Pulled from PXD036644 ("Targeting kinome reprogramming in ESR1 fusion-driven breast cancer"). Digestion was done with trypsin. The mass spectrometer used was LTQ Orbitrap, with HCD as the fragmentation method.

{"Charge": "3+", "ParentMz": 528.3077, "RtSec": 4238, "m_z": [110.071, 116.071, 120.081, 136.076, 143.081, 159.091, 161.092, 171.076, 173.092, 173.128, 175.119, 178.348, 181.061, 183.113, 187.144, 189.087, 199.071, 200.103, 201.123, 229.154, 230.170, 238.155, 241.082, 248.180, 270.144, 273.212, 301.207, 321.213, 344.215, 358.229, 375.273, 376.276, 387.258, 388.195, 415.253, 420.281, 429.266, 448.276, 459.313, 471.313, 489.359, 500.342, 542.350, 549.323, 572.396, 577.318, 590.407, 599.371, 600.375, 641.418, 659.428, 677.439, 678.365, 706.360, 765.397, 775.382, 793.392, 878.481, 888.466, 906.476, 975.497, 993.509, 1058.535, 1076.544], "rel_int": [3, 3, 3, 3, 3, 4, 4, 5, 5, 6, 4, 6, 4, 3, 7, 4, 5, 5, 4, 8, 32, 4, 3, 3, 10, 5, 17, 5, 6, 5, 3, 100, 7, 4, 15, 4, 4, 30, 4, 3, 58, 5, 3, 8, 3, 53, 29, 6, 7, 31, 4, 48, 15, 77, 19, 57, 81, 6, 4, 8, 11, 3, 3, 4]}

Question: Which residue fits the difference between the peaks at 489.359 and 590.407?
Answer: Subtraction gives 101.048, which matches the residue mass of threonine (T) (101.048).

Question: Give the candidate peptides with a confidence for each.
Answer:
- [TMT6plex]-AFEESLSTLK[TMT6plex] 0.99

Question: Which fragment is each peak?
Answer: immonium F = 120.081 | internal ST-CO = 161.092 | internal ST-H2O = 171.076 | internal SL-CO = 173.128 | internal SL-H2O = 183.113 | internal ST = 189.087 | internal SL = 201.123 | tag ion = 230.170 | a1 = 273.212 | b1 = 301.207 | y1 = 376.276 | internal LSTL = 415.253 | a2 = 420.281 | b2 = 448.276 | y2 = 489.359 | a3 = 549.323 | y3-H2O = 572.396 | b3 = 577.318 | y3 = 590.407 | y4-H2O = 659.428 | y4 = 677.439 | a4 = 678.365 | b4 = 706.360 | a5 = 765.397 | b5-H2O = 775.382 | b5 = 793.392 | a6 = 878.481 | b6-H2O = 888.466 | b6 = 906.476 | b7-H2O = 975.497 | b7 = 993.509 | b8-H2O = 1076.544

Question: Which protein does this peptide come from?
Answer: Endothelin-converting enzyme 1 (ECE1, P42892, Homo sapiens), residues 474 to 483 (shared; other genes: 1).